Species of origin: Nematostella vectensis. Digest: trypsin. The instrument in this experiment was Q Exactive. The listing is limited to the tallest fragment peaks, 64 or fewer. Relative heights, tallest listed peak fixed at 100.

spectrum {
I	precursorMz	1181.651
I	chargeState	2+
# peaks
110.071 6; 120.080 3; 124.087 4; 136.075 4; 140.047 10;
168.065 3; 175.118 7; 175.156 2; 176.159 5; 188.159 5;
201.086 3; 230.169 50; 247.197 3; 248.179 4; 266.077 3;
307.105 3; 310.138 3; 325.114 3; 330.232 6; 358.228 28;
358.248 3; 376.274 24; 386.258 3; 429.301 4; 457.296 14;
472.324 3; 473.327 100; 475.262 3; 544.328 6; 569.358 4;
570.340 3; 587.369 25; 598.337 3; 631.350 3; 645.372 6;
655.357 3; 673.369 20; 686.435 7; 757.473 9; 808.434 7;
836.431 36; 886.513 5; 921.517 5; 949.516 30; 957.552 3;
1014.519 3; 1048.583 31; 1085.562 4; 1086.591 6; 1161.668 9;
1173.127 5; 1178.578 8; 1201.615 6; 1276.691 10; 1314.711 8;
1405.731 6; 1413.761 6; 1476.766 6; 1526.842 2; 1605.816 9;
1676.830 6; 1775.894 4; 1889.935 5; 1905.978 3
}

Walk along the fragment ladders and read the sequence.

Converting the precursor at m/z 1181.651 (2+) to neutral mass gives 2361.287 Da.

y ladder as read from the C-terminus, with water plus a proton (19.018) as the base:
y1 376.274: +357.256 = K(+229.16)
y2 473.327: +97.053 = P
y3 587.369: +114.042 = N
y4 686.435: +99.066 = V
y5 757.473: +71.038 = A
y6 886.513: +129.040 = E
y7 957.552: +71.039 = A
y8 1086.591: +129.039 = E
y9 1201.615: +115.024 = D
y10 1314.711: +113.096 = L/I
y11 1413.761: +99.050 = V
y12 1526.842: +113.081 = L/I
y? 1905.978: +379.136 = a gap of unknown composition
Difference between MH+ and the last y ion: 456.32 = maybe A + R, after taking off the terminal +229.16; order not shown

b series, reading in from the N-terminus, initial value a proton (1.007):
b1 358.228: +357.221 = Q with the terminal +229.16
b2 457.296: +99.068 = V
b3 544.328: +87.032 = S
b4 673.369: +129.041 = E
b5 836.431: +163.062 = Y
b6 949.516: +113.085 = L/I
b7 1048.583: +99.067 = V
b8 1161.668: +113.085 = L/I
b9 1276.691: +115.023 = D
b10 1405.731: +129.040 = E
b11 1476.766: +71.035 = A
b12 1605.816: +129.050 = E

The peptide in the match is [TMT6plex]-QVSEYIVLDEAEAVNPK[TMT6plex], at 2361.283 Da by calculation. These steps cannot tell L from I.

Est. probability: 99%
Fragment ions: Imm-Y at 136.075 | internal-EA at 201.086 | whole tag at 230.169 | a1 at 330.232 | b1 at 358.228 | y1 at 376.274 | a2 at 429.301 | b2 at 457.296 | y2 at 473.327 | b3 at 544.328 | y3-H2O at 569.358 | y3-NH3 at 570.340 | y3 at 587.369 | a4 at 645.372 | b4-H2O at 655.357 | b4 at 673.369 | y4 at 686.435 | y5 at 757.473 | a5 at 808.434 | b5 at 836.431 | y6 at 886.513 | a6 at 921.517 | b6 at 949.516 | y7 at 957.552 | b7 at 1048.583 | y8 at 1086.591 | b8 at 1161.668 | p-NH3²⁺ at 1173.127 | y9 at 1201.615 | b9 at 1276.691 | y10 at 1314.711 | b10 at 1405.731 | y11 at 1413.761 | b11 at 1476.766 | y12 at 1526.842 | b12 at 1605.816 | b13 at 1676.830 | b14 at 1775.894 | b15 at 1889.935 | y15 at 1905.978